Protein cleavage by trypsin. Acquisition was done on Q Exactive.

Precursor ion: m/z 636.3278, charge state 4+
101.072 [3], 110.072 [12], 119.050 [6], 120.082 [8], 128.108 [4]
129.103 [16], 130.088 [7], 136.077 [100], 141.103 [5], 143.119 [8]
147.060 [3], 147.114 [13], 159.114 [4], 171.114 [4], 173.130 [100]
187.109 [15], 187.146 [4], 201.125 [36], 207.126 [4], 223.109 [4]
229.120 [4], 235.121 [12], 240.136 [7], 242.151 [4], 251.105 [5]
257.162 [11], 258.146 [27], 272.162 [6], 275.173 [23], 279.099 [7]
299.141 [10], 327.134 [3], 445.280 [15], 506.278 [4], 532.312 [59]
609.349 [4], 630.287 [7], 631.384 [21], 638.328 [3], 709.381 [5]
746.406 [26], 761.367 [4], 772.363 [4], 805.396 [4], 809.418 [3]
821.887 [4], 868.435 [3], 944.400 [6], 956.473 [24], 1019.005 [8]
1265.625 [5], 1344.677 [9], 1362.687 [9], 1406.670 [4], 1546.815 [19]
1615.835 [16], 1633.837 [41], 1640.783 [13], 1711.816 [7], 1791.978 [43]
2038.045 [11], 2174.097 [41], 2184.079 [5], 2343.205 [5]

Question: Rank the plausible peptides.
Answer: SLAPHGGTLVNRVDESYDVSGIQK
Probability: 0.99

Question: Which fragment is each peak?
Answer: 101.072 = Imm-Q | 110.072 = Imm-H | 129.103 = y1-H2O | 130.088 = y1-NH3 | 136.077 = Imm-Y | 143.119 = int(GI-CO) | 147.114 = y1 | 159.114 = int(VS-CO) | 171.114 = int(GI) | 173.130 = a2 | 187.109 = int(VS) | 201.125 = b2 | 207.126 = int(PH-CO) | 223.109 = int(SY-CO) | 235.121 = int(PH) | 242.151 = int(IQ) | 251.105 = int(SY) | 257.162 = y2-H2O | 258.146 = y2-NH3 | 272.162 = b3 | 275.173 = y2 | 279.099 = int(YD) | 445.280 = y4 | 506.278 = b5 | 532.312 = y5 | 631.384 = y6 | 709.381 = b14^2 | 746.406 = y7 | 805.396 = y14^2 | 956.473 = b18^2 | 1019.005 = y19^2 | 1546.815 = b15 | 1615.835 = b16-H2O | 1633.837 = b16 | 2174.097 = y20

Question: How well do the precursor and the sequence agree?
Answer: Using the theoretical m/z of 636.3279, one obtains an error of -0.1 ppm.